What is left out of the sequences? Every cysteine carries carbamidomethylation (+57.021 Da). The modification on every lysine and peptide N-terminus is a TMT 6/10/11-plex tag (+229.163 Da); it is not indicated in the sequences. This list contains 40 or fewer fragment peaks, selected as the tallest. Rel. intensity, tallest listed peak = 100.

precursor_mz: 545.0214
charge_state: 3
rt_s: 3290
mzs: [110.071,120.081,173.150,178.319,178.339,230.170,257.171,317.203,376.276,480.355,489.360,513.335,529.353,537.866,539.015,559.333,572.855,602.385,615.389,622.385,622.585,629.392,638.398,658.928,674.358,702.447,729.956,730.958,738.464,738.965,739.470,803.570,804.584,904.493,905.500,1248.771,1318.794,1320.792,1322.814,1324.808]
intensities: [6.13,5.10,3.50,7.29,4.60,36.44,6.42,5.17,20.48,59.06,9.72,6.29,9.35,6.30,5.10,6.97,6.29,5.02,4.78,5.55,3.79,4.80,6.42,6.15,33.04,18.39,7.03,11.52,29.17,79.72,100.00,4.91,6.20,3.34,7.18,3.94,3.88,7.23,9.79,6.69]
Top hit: SLEDLKLK - good, 95%
Molecular formula: C66[13C]12H136N13[15N]3O20
Calculated monoisotopic mass: 1632.0430 Da
Intensity explained: 37%
Cleavages seen: 6 of 7
Precursor neutral mass: 1632.042 Da
Identified fragments: y1 = 376.276, y2 = 489.360, y4²⁺ = 480.355, y5²⁺ = 537.866, y6²⁺ = 602.385, y7²⁺ = 658.928, b1 = 317.203, b3 = 559.333, b4 = 674.358, b6²⁺ = 572.855, b7²⁺ = 629.392, y5-NH3²⁺ = 529.353, precursor-H2O³⁺ = 539.015, tag ion = 230.170

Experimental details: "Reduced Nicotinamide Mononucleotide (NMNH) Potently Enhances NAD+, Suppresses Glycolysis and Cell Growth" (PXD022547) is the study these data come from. Material from Homo sapiens was analysed. Recorded for this sample: material: cultured cells. Protease used: trypsin. Instrument = Orbitrap Fusion Lumos; fragmentation = HCD.